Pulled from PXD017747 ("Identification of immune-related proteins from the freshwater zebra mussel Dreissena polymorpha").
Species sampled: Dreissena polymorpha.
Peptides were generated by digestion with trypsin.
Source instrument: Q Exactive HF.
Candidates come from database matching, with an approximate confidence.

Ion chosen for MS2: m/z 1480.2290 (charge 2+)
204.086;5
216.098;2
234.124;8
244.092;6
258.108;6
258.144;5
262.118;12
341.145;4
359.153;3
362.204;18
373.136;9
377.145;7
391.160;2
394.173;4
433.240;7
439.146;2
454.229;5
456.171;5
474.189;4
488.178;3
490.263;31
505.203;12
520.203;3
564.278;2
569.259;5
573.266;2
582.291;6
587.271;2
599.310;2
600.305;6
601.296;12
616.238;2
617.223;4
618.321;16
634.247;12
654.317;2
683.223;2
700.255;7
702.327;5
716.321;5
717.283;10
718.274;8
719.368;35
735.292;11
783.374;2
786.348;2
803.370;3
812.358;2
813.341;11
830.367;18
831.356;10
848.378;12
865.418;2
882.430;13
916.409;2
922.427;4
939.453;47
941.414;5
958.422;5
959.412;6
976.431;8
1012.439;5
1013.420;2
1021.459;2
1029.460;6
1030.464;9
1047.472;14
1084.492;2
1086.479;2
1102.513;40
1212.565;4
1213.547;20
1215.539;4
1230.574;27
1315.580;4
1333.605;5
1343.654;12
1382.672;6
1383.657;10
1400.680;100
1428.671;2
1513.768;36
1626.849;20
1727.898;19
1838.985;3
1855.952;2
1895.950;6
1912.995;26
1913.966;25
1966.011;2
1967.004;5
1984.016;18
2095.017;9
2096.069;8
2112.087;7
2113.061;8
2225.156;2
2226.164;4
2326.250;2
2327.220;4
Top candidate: NFDQETLQAGQTLIGLQYGYTQGASQK
Chance of being right: 0.99
Modifications: none
Formula: C129H199N35O45
Error: +2.5 ppm
Protein match: Transgelin (DPMN_103316, A0A9D4H5V8)
Location: 164-190
Observed mass: 2958.443 Da
Order not fixed by the main ion series: N1-F2, S25-K27
Fragment ions: y13 1400.680 | y9 939.453 | y10 1102.513 | y14 1513.768 | y7 719.368 | y5 490.263 | y11 1230.574 | y18 1912.995 | y15 1626.849 | y11-NH3 1213.547 | y16 1727.898 | y19 1984.016 | b7-H2O 830.367 | y3 362.204 | y6 618.321 | b9 1047.472 | y8 882.430 | b5 634.247 | y12 1343.654 | b7 848.378 | b2 262.118 | y6-NH3 601.296 | b4 505.203 | b6 735.292 | b7-NH3 831.356 | b6-H2O 717.283 | y13-NH3 1383.657 | int(DQE) 373.136 | b8 976.431 | b6-NH3 718.274 | a2 234.124 | b3 377.145 | y20 2112.087 | y4 433.240 | y6-H2O 600.305 | b9-H2O 1029.460 | b8-NH3 959.412 | int(QE) 258.108 | y18-NH3 1895.950 | y13-H2O 1382.672 | int(DQ) 244.092 | b8-H2O 958.422 | y2-NH3 258.144 | b12 1333.605 | y19-NH3 1967.004 | b12-H2O 1315.580 | y11-H2O 1212.565 | b11-NH3 1215.539 | y9-NH3 922.427 | b5-NH3 617.223 | y21 M+1 2226.164 | int(FDQE) 520.203 | b4-NH3 488.178 | int(SQ) 216.098 | b5-H2O 616.238 | y19-H2O 1966.011 | b10-H2O 1086.479 | int(FDQ) 391.160 | b13-H2O 1428.671 | y21 2225.156 | y17 1855.952